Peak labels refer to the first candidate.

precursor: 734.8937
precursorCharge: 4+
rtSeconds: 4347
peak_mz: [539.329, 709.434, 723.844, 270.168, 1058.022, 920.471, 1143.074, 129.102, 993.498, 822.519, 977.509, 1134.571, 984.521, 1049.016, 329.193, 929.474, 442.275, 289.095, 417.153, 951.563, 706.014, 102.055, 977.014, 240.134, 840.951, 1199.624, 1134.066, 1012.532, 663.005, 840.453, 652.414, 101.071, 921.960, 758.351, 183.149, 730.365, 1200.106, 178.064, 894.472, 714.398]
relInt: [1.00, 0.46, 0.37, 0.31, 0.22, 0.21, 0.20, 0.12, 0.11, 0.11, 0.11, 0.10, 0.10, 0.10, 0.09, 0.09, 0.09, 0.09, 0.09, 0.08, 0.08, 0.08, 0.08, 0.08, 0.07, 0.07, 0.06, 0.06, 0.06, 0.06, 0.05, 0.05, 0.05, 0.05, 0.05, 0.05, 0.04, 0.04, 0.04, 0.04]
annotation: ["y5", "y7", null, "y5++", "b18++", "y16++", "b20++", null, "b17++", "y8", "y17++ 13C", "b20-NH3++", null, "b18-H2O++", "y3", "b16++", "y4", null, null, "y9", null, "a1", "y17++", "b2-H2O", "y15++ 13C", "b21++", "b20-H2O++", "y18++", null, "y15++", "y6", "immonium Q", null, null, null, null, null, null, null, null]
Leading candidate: EKVDKEALALC[Carbamidomethyl]TDRDLQEIGIPLGPR
Certainty: high
PTMs: carbamidomethylation on C11
Monoisotopic mass: 2935.5437 Da
Matched intensity: 76%
Backbone bonds with an ion: 12 of 25
Organism: Homo sapiens

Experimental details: The material is from Homo sapiens. Experimental condition: extract: whole proteome; method: triplex SILAC (light/medium/heavy), basic reversed-phase fractionation, Q Exactive; silac mix: light lenalidomide 1 uM, medium lenalidomide 10 uM, heavy DMSO; fraction: 08. Digestion: trypsin. Fragmentation was carried out by HCD.